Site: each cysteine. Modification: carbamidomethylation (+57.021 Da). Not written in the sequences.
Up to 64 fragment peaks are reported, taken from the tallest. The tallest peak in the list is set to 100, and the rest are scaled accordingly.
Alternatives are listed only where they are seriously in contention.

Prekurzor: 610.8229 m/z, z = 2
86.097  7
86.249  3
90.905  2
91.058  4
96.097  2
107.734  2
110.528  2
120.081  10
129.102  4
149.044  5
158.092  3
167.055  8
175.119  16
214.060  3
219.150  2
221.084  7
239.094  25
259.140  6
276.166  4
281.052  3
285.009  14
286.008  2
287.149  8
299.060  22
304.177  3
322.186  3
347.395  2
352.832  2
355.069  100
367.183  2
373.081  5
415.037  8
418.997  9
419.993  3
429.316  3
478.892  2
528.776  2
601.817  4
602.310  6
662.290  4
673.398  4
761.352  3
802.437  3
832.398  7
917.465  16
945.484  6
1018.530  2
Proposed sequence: FRDENVAITR (prob. 0.99)
Calculated monoisotopic mass: 1219.6309 Da | Precursor mass error: +0.3 ppm | Matched intensity: 31% | Protein match: Elongation factor 1-gamma (ASPBRDRAFT_132450, A0A1L9UBW1) | Protein's organism: Aspergillus brasiliensis | Observed mass: 1219.631 Da
Annotation: 86.097: imm L/I, 120.081: imm F, 158.092: y1-NH3, 175.119: y1, 259.140: y2-NH3, 276.166: y2, 287.149: b2-NH3, 304.177: b2, 528.776: y9-NH3++, 601.817: precursor-H2O++, 602.310: precursor-NH3++, 662.290: b5, 673.398: y6, 761.352: b6, 802.437: y7, 832.398: b7, 917.465: y8, 945.484: b8

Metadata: The specimen is from Aspergillus brasiliensis CBS 101740. Sample details: strain: CBS 101740; material: conidia; treatment: pulsed light; dose: 1.24 J/cm2. Proteins were digested with trypsin. The mass spectrometer was Q Exactive HF.